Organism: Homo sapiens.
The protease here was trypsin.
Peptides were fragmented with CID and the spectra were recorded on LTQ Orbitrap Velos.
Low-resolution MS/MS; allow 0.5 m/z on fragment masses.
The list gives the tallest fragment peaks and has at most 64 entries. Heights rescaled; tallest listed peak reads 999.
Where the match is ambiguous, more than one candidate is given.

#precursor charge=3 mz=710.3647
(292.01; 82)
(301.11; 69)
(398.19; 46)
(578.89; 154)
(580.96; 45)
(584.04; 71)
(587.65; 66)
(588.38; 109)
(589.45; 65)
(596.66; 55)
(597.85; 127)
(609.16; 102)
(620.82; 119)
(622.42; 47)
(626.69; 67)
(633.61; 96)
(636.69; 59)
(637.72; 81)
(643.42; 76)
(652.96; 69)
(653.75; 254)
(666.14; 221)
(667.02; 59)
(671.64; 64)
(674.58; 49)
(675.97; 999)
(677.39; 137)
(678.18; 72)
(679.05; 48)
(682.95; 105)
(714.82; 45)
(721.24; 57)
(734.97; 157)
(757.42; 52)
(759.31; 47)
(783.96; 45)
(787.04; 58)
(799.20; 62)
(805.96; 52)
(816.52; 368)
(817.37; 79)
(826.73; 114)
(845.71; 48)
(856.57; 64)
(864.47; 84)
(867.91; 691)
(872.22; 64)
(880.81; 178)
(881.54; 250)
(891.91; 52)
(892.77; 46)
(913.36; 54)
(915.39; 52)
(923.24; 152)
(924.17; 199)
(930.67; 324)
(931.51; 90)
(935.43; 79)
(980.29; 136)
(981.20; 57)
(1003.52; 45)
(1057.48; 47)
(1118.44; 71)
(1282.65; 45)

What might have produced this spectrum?
#1 VAVVEYHDGSHAYIGLKDR	secure, 99%

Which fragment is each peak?
588.38 (y5), 864.47 (y7), 935.43 (y8), 609.16 (y11 2+), 666.14 (y12 2+), 734.97 (y13 2+), 816.52 (y14 2+), 880.81 (y15 2+), 930.67 (y16 2+), 620.82 (y16 3+), 980.29 (y17 2+), 653.75 (y17 3+), 677.39 (y18 3+), 913.36 (b8), 1057.48 (b10), 597.85 (b11 2+), 633.61 (b12 2+), 714.82 (b13 2+), 856.57 (b16 2+), 643.42 (b6-H2O)